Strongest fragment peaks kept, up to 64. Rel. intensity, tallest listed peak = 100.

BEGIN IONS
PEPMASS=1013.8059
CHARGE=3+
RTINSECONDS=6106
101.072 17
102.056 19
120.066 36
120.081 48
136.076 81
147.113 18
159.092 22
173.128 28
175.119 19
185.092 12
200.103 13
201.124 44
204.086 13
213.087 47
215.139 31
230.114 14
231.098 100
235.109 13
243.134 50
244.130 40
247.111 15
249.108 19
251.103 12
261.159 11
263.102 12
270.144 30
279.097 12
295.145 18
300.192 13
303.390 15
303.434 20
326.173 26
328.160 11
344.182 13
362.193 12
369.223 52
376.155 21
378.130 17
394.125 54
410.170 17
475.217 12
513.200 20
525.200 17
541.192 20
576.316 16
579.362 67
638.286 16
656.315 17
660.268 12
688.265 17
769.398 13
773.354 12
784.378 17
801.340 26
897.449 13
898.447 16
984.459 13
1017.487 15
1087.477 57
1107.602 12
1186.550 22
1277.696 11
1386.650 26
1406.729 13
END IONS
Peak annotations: y1 +T 120.066; y2 +E 249.108; y3 +L 362.193; y9 1017.487; b2 +YD 279.097; b3 +D 394.125; b4 +F 541.192; b5 +F 688.265; b6 +L 801.340; y1-H2O 102.056; y2-H2O 231.098; y3-H2O 344.182; a2 251.103; a4 513.200; a5 660.268; a6 773.354; int(QAQ) 328.160; int(DDF) 378.130; int(DFF) 410.170; int(DDFF) 525.200; immonium Q 101.072; immonium F 120.081; immonium Y 136.076
Top hit: YDDFFLSSTQAQQSYLQGFSHNILET [90%]
PTMs: none; Calculated monoisotopic mass: 3038.3934 Da; Error: +0.8 ppm; Share of listed intensity explained: 39%; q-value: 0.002; Peptide ends: one end was not made by the enzyme

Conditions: Proteolytic enzyme: trypsin. Method used for fragmentation: HCD.